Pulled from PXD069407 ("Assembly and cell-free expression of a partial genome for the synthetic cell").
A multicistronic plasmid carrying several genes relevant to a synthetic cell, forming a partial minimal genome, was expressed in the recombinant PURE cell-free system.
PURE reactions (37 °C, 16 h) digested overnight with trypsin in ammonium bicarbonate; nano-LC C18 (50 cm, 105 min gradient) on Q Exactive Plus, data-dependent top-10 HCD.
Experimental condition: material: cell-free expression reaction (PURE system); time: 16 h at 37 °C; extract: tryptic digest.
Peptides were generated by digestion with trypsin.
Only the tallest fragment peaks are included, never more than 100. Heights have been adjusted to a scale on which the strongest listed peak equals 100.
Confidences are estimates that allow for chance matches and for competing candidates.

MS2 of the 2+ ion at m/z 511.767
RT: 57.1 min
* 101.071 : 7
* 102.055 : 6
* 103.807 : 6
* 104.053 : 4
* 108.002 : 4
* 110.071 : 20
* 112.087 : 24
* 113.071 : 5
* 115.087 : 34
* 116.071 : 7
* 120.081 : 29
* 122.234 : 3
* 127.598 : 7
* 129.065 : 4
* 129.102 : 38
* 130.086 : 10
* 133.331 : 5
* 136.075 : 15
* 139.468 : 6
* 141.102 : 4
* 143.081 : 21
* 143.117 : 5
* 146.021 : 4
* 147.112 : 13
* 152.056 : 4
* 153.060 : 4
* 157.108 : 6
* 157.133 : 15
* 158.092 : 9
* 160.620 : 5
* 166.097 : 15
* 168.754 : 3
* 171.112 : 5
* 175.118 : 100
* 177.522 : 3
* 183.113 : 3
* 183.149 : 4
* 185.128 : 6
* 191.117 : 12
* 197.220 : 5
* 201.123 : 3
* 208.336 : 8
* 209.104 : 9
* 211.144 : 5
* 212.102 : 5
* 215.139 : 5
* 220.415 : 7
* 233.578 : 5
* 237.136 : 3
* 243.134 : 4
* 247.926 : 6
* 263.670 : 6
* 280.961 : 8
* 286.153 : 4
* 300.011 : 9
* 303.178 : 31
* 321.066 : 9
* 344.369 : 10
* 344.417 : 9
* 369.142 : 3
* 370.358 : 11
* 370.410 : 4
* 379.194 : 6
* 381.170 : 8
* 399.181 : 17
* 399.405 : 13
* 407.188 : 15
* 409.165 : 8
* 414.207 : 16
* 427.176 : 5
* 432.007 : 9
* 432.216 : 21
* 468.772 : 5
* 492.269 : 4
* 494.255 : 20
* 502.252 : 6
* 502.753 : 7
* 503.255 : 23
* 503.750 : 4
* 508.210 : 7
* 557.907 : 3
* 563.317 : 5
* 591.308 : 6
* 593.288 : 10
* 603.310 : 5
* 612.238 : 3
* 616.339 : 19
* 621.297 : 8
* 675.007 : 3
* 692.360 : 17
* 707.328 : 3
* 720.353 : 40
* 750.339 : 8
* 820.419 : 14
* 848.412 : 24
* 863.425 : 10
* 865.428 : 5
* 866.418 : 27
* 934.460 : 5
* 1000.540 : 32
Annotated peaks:
m/z 175.118: y1 +R
m/z 303.178: y2 +Q
m/z 432.216: y3 +E
m/z 503.255: y4 +A
m/z 616.339: y5 +L
m/z 143.081: b2 +AA
m/z 407.188: b4 +LE[Cation:Na]
m/z 591.308: b6 +LA
m/z 720.353: b7 +E
m/z 848.412: b8 +Q
m/z 157.108: y1-H2O
m/z 158.092: y1-NH3
m/z 286.153: y2-NH3
m/z 414.207: y3-H2O
m/z 750.339: y6-NH3
m/z 863.425: y7-NH3
m/z 934.460: y8-NH3
m/z 115.087: a2
m/z 379.194: a4
m/z 563.317: a6
m/z 692.360: a7
m/z 820.419: a8
m/z 502.753: p-H2O 2+
m/z 101.071: immonium Q
m/z 102.055: immonium E
m/z 112.087: immonium R-NH3
Hits:
1) AALELAEQR with a sodium ion in place of a proton (+21.982 Da); the site is not settled, probability 90%
Observed mass: 1021.519 Da